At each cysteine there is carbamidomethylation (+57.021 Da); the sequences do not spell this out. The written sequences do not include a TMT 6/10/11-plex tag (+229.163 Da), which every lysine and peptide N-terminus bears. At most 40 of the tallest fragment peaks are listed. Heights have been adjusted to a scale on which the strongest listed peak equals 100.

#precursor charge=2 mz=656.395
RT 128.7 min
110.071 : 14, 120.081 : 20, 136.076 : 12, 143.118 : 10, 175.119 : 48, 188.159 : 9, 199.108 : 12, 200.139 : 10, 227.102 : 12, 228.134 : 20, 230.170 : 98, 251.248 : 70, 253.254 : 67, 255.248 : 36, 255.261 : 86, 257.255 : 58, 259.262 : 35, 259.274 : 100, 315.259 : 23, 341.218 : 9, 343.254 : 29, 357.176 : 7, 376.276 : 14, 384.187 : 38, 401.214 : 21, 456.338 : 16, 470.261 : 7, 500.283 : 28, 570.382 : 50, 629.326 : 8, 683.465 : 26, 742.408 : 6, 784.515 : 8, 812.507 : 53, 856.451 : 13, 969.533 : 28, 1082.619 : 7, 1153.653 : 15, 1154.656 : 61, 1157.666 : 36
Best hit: LLNIEVPER
Chance of being right: 99%
Other possibilities: n/a
Theoretical neutral mass: 1310.7761 Da
Protein match: Complex I-49kD (MGAL_10B067506, A0A8B6F6I0)
Neutral mass: 1310.775 Da
Order not fixed by the main ion series: P7-E8
Explained peaks:
- y1+, 175.119
- tag ion, 230.170
- a1+, 315.259
- LNI internal, 341.218
- b1+, 343.254
- NIE internal, 357.176
- y3-NH3+, 384.187
- y3+, 401.214
- b2+, 456.338
- LNIE internal, 470.261
- y4+, 500.283
- b3+, 570.382
- y5+, 629.326
- b4+, 683.465
- y6+, 742.408
- a5+, 784.515
- b5+, 812.507
- y7+, 856.451
- y8+, 969.533

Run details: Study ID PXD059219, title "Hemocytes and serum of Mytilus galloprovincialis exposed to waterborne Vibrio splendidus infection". Derived from Mytilus galloprovincialis. Sample conditions: run type: fraction series; material: hemocytes; tmt mix: 5 control and 5 Vibrio splendidus infected pools; fraction: high pH fraction 5. For digestion, trypsin was used. Instrument: LTQ Orbitrap Elite.